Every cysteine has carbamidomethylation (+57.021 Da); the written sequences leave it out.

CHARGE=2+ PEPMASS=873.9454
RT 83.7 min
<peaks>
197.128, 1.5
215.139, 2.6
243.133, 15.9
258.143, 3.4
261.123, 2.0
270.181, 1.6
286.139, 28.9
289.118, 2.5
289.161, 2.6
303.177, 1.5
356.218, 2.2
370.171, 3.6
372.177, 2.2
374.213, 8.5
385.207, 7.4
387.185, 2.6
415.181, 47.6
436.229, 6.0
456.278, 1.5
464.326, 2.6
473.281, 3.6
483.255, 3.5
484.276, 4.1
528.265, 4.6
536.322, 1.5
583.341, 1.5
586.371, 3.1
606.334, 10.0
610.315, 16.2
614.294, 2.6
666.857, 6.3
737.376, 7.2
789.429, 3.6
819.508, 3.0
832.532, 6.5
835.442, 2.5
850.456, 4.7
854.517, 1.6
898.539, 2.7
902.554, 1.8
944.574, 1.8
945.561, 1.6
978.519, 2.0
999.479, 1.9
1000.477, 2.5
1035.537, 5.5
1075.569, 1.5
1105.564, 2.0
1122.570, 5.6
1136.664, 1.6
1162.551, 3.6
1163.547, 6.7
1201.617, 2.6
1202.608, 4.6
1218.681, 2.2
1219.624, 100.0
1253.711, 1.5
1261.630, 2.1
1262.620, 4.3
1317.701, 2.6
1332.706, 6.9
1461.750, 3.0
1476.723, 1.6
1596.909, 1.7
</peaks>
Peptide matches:
1. [Carbamyl]-EIELPSGQLMGLFNR - 99%
Elemental formula: C76H123N21O24S
Theoretical neutral mass: 1745.8771 Da
Backbone bonds with an ion: 11 of 14
Protein's organism: Homo sapiens
Precursor neutral mass: 1745.876 Da
Fragment annotation:
internal-IE-CO: 215.14
internal-IE: 243.13
a2: 258.14
b2: 286.14
y2: 289.16
internal-IEL: 356.22
internal-PSGQ: 370.17
a3: 387.19
b3: 415.18
y3: 436.23
internal-PSGQL: 483.26
b4: 528.27
y5: 606.33
y11^2+: 610.32
internal-PSGQLM: 614.29
y12^2+: 666.86
y6: 737.38
y7: 850.46
y8: 978.52
y9: 1035.54
y10: 1122.57
y11-H2O: 1201.62
y11: 1219.62
y12: 1332.71
y13: 1461.75

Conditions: The sample was prepared from Homo sapiens. Experimental condition: strain: BT-474; material: cultured breast cancer cells; extract: full proteome, hydrophilic strong anion exchange fractionation; fraction: 11. Proteins were cut into peptides with trypsin. The fragmentation method was HCD.